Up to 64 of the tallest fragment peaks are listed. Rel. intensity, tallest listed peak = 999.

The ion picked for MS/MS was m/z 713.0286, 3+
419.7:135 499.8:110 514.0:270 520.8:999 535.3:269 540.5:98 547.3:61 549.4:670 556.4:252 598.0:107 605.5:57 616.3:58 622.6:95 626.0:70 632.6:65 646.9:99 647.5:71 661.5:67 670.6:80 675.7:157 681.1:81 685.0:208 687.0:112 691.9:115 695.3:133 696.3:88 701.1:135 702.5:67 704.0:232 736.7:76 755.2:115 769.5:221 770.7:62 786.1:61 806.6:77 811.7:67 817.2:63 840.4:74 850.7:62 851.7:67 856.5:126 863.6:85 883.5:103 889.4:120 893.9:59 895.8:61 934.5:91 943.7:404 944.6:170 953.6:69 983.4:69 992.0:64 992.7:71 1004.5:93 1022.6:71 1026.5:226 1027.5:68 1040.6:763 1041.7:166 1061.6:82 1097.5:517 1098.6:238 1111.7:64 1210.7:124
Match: AR[+10.0083]EYFEGYAPSSPSFALVK[+8.0142], confident, 99%
Modifications: a heavy SILAC label on R2 and a heavy SILAC label on K19
Monoisotopic mass: 2136.0647 Da
Mass error: -0.3 ppm
Share of listed intensity explained: 61%
Protein's organism: Staphylococcus aureus
Order taken from the database: A1-E6, G7-Y8, P13-F15, A16-V18
Fragment annotation:
* 514.0 = b8++
* 520.8 = y10++
* 540.5 = b9-H2O++
* 547.3 = y11-H2O++
* 549.4 = b9++
* 556.4 = y11++
* 598.0 = b10++
* 685.0 = b12++
* 769.5 = y7+
* 770.7 = y7+ 13C
* 806.6 = b6+
* 850.7 = b15++
* 856.5 = y8+
* 943.7 = y9+
* 944.6 = y9+ 13C
* 992.0 = b18++
* 1022.6 = y10-H2O+
* 1026.5 = b8+
* 1027.5 = b8+ 13C
* 1040.6 = y10+
* 1041.7 = y10+ 13C
* 1097.5 = b9+
* 1098.6 = b9+ 13C
* 1111.7 = y11+

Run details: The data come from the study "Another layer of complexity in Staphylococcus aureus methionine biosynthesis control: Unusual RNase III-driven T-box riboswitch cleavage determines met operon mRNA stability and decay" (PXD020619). Material from Staphylococcus aureus subsp. aureus str. Newman was analysed. Protein cleavage by trypsin. Note that fragmentation was by CID. Expect fragment mass errors of up to 0.5 m/z.